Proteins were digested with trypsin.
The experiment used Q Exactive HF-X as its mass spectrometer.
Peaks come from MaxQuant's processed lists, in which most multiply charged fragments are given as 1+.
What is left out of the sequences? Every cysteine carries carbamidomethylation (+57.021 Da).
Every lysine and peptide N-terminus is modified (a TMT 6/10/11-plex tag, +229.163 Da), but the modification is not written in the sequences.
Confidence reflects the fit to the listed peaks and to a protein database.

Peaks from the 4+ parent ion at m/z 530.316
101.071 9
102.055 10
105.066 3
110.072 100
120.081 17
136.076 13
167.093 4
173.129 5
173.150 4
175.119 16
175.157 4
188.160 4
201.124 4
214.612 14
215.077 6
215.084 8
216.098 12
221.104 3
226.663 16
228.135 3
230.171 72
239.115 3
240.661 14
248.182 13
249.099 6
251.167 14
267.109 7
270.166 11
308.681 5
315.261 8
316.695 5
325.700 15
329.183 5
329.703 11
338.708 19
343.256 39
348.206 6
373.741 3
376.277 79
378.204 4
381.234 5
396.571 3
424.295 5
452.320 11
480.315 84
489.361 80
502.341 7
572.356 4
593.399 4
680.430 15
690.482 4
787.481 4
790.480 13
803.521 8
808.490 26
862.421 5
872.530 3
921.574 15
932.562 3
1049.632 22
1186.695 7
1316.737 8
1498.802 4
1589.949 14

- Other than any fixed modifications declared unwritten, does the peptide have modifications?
  None to report.

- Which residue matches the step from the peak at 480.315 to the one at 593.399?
  gap=113.084; residue=leucine or isoleucine (L/I); residue mass=113.084

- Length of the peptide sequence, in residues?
  Peptide length = 14 residues.

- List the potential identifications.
  LHISQLQHENSILK
Probability correct: 99%

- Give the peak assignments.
  imm. Q 101.071
imm. E 102.055
imm. H 110.072
int IS-CO 173.129
int IS 201.124
int SQ 216.098
cleaved tag 230.171
int HE-CO 239.115
b2^2 240.661
int HE-H2O 249.099
int HE 267.109
a1 315.261
int ISQ 329.183
b1 343.256
y1 376.277
a2 452.320
b2 480.315
y2 489.361
b3 593.399
b4 680.430
b5-H2O 790.480
y5 803.521
b5 808.490
b6 921.574
y6 932.562
b7 1049.632
b8 1186.695
b11-H2O 1498.802

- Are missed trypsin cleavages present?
  Zero.